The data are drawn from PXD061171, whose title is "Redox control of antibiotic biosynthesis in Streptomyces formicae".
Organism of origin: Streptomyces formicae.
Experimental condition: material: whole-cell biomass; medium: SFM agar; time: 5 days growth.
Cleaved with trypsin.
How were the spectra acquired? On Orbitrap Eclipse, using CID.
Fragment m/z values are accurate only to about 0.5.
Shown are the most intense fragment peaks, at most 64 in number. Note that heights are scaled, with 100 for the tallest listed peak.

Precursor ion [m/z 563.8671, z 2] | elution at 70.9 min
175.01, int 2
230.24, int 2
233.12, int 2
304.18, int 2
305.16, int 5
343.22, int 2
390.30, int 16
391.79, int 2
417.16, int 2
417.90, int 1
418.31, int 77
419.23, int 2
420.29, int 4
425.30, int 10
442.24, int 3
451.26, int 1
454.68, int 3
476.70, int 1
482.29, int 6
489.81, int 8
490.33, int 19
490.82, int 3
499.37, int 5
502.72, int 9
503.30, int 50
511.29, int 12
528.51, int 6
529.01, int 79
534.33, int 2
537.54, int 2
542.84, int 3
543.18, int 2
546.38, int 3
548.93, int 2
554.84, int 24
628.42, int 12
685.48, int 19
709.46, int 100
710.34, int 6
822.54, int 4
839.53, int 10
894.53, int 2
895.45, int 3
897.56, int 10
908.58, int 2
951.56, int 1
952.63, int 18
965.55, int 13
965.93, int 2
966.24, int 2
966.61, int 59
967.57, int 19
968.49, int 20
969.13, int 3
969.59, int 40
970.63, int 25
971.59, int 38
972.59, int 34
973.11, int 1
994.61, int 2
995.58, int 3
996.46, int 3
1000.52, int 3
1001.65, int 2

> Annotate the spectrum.
- y1+, 175.01
- y4+, 442.24
- y5+, 499.37
- y7+, 709.46
- b1+, 418.31
- b3+, 628.42
- b4+, 685.48
- b6+, 839.53
- b7+, 952.63
- y4-NH3+, 425.30
- y5-NH3+, 482.29
- b6-NH3+, 822.54
- a1+, 390.30
- precursor-H2O++, 554.84
- b1+ 13C, 419.23
- y7+ 13C, 710.34

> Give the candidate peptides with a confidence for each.
1. [TMTpro]-LPLGPGLR (confident, 99%)